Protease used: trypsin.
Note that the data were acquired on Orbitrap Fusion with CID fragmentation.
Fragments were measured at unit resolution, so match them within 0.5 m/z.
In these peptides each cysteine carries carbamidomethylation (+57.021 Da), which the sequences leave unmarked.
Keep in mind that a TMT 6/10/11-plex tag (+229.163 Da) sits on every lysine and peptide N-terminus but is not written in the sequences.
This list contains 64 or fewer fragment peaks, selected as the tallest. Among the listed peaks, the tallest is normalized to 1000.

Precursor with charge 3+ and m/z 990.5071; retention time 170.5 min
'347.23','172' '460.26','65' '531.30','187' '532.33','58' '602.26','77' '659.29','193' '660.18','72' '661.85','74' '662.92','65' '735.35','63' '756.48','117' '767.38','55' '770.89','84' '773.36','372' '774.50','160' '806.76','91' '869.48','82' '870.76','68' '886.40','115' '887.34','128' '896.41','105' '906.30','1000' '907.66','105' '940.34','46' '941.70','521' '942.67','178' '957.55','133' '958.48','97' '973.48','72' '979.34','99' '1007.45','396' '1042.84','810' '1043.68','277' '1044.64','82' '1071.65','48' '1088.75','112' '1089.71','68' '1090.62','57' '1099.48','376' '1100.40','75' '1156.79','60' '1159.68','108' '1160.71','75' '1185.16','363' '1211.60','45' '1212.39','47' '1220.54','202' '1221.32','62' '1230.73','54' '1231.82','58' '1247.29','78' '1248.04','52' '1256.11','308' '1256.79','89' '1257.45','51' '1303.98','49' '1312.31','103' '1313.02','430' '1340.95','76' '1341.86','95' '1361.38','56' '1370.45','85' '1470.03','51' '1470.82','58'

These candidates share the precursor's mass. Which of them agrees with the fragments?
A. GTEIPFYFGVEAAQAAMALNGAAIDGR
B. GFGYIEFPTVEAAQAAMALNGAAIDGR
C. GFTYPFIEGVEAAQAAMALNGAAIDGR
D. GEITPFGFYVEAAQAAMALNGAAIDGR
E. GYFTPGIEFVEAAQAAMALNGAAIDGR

B, peptide GFGYIEFPTVEAAQAAMALNGAAIDGR.

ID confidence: very strong, 99%
Annotation: 347.23 -> y3 | 460.26 -> y4 | 531.30 -> y5 | 532.33 -> y5 13C | 602.26 -> y6 | 659.29 -> y7 | 660.18 -> y7 13C | 756.48 -> y8-NH3 | 767.38 -> b5 | 770.89 -> b12 2+ | 773.36 -> y8 | 774.50 -> y8 13C | 806.76 -> b13 2+ or y17-H2O 2+ | 869.48 -> y9-NH3 | 870.76 -> b14 2+ | 886.40 -> y9 | 896.41 -> b6 | 906.30 -> b15 2+ | 941.70 -> b16 2+ | 957.55 -> y10 | 958.48 -> y10 13C | 1007.45 -> b17 2+ | 1042.84 -> b18 2+ | 1071.65 -> y11-NH3 | 1088.75 -> y11 | 1089.71 -> y11 13C | 1099.48 -> b19 2+ | 1159.68 -> y12 | 1160.71 -> y12 13C | 1220.54 -> b22 2+ | 1230.73 -> y13 | 1256.11 -> b23 2+ | 1312.31 -> b24 2+